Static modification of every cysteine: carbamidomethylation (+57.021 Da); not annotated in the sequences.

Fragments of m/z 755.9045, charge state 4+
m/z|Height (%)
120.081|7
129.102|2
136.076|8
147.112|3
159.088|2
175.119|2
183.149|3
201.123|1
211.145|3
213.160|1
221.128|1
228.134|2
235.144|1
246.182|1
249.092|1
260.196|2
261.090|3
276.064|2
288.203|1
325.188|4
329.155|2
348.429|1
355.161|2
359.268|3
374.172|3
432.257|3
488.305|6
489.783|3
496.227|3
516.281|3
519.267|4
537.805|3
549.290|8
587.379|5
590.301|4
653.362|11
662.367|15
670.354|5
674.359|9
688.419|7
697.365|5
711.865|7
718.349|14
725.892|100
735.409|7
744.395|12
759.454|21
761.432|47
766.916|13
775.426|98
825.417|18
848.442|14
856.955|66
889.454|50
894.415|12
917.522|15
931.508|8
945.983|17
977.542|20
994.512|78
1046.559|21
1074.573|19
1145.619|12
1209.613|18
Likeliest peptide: RGDKPVPINPFTAGVYVATM[Oxidation]MATVEVLK
Confidence: 0.60
Also possible: RGDKPVPINPFTAGVYVATMM[Oxidation]ATVEVLK, probability 0.40
Same sequence; the site is what is uncertain.
Fragment assignments (top candidate): imm F 120.081, y1-18 129.102, imm Y 136.076, y1 147.112, PI-28 internal 183.149, TV internal 201.123, PI internal 211.145, VL internal 213.160, IN internal 228.134, y2 260.196, PIN internal 325.188, b3 329.155, y3 359.268, b8^2 432.257, y4 488.305, y9^2 519.267, b10^2 537.805, y5 587.379, b6 653.362, PINPFT internal 670.354, y6 688.419, b14^2 725.892, y7 759.454, b15-17^2 766.916, b15^2 775.426, b16-17^2 848.442, b16^2 856.955, b9 977.542, y11-64 1145.619, y11 1209.613

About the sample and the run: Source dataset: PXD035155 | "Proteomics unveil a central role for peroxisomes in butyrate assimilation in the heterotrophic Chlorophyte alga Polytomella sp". The sample comes from Polytomella sp. SAG 198.80. Conditions of this sample: strain: SAG 198.80; material: cells; medium: HBP medium with butyrate (1 gC/L); time: exponential growth phase. enzyme=trypsin. The instrument in this experiment was Q Exactive HF.